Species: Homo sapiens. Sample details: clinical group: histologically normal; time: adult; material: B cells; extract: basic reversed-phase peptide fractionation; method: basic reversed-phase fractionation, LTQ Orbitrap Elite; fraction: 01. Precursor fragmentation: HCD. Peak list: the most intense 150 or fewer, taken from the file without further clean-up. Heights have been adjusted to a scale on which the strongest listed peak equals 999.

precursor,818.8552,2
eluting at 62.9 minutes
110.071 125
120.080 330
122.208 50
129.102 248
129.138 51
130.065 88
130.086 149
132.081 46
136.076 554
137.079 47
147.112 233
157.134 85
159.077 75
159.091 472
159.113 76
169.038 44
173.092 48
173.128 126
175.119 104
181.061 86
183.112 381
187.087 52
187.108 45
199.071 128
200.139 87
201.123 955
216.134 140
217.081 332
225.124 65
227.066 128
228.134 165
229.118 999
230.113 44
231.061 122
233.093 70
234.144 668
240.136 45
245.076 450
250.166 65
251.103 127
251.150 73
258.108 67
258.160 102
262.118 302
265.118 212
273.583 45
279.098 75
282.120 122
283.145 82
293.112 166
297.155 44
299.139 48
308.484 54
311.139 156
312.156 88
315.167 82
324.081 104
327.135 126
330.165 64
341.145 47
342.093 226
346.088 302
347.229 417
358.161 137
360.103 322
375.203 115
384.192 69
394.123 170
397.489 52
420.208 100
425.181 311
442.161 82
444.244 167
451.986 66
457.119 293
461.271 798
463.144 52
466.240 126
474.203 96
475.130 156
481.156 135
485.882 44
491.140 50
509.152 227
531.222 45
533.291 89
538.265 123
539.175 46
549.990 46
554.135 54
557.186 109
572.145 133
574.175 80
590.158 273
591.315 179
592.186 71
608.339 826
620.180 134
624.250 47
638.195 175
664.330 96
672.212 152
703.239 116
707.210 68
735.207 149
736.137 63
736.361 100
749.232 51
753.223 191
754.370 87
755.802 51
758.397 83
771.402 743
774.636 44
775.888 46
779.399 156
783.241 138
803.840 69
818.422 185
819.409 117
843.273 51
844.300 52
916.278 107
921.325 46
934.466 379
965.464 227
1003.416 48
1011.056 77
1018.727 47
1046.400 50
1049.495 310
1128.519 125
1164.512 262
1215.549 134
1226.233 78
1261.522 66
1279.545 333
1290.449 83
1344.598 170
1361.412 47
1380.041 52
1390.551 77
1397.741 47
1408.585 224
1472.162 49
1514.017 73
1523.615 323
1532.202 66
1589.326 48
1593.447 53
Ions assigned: {"120.080": "imm F", "129.102": "y1-H2O+", "130.086": "y1-NH3+", "136.076": "imm Y", "137.079": "imm Y isotope", "147.112": "y1+", "200.139": "internal NL-CO", "201.123": "a2+", "216.134": "y2-H2O+", "217.081": "internal DE-CO", "227.066": "internal DE-H2O", "228.134": "internal NL", "229.118": "b2+", "231.061": "internal DD", "234.144": "y2+", "245.076": "internal DE", "251.103": "internal DY-CO", "262.118": "internal FN", "279.098": "internal DY", "283.145": "internal YF-CO", "297.155": "internal NLS-H2O", "299.139": "internal YY-CO", "311.139": "internal YF", "315.167": "internal NLS", "327.135": "internal YY", "330.165": "a3+", "342.093": "internal DED-H2O", "346.088": "internal DDD", "347.229": "y3+", "358.161": "b3+", "360.103": "internal DED", "375.203": "internal FNL", "394.123": "internal DDY", "425.181": "internal YFN", "442.161": "internal DYY", "444.244": "y4-NH3+", "461.271": "y4+", "474.203": "internal YYF", "475.130": "internal DEDD", "509.152": "internal DDDY", "538.265": "internal YFNL", "557.186": "internal DDYY", "591.315": "y5-NH3+", "608.339": "y5+", "703.239": "b6+", "754.370": "y6-NH3+", "771.402": "y6+", "934.466": "y7+", "1049.495": "y8+", "1164.512": "y9+", "1279.545": "y10+", "1408.585": "y11+", "1523.615": "y12+"}
Assignment: IDEDDDYYFNLSK
Confidence in the match: confident, 99%
PTMs: none
Elemental formula: C73H101N15O28
Calculated monoisotopic mass: 1635.6940 Da
Explained intensity: 61%
From protein: Serine/threonine-protein phosphatase CPPED1 (CPPED1, Q9BRF8)
Residues: 213-225
Precursor neutral mass: 1635.696 Da